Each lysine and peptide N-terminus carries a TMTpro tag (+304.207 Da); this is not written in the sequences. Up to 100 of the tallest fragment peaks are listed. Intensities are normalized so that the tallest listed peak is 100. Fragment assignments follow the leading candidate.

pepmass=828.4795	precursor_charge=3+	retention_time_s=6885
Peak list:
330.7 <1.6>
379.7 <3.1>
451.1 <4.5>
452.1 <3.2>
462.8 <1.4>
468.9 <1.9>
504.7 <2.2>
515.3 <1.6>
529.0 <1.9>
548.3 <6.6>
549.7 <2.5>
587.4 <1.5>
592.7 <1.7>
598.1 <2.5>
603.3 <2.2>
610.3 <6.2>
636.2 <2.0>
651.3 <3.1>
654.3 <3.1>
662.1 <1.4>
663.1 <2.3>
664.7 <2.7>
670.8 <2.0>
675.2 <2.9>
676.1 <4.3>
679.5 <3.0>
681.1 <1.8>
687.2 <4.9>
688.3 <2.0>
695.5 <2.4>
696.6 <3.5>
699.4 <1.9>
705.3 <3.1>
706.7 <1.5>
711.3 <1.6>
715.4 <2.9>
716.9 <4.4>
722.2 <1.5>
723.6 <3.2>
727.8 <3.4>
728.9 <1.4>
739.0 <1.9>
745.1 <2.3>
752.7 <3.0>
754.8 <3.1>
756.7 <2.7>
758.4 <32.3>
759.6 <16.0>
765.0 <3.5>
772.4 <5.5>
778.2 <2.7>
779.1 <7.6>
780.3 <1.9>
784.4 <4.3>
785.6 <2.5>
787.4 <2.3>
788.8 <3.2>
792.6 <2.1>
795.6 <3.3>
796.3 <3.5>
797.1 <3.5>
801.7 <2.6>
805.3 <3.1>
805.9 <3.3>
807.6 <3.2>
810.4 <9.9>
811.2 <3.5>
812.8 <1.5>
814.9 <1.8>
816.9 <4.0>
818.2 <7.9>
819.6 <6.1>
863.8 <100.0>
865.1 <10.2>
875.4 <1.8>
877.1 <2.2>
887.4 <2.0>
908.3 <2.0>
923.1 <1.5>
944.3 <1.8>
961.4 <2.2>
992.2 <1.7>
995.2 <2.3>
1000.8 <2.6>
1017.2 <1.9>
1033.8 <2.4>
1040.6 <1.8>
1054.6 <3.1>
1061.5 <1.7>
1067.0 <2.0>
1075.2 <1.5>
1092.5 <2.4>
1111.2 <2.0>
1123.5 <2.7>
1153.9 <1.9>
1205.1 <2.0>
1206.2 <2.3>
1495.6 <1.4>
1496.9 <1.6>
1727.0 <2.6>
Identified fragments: {"y1": 451.1, "y2": 548.3, "y4": 758.4, "y4²⁺": 379.7, "y8²⁺": 603.3, "y12²⁺": 772.4, "b13²⁺": 863.8, "b7-H2O": 1092.5}
Proposed peptide: LFEM(+15.99)VLGPAAYNVPLPK (confidence 90%)
Modifications: oxidation on M4
Cleavages seen: 5 of 16
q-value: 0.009
Taxon: Homo sapiens
Neutral mass: 2482.417 Da

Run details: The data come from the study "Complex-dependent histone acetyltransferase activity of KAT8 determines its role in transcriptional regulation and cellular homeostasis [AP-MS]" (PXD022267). The biological source of the sample is Homo sapiens. Conditions of this sample: strain: THP-1; material: cells, anti-FLAG immunoprecipitate; treatment: anti-FLAG pull-down; mixed bait: parental, FLAG-KANSL2, FLAG-KANSL3, FLAG-KAT8. The digestion used trypsin. The instrument was Orbitrap Fusion Lumos, and the fragmentation method was CID. Fragment tolerance: 0.5 m/z.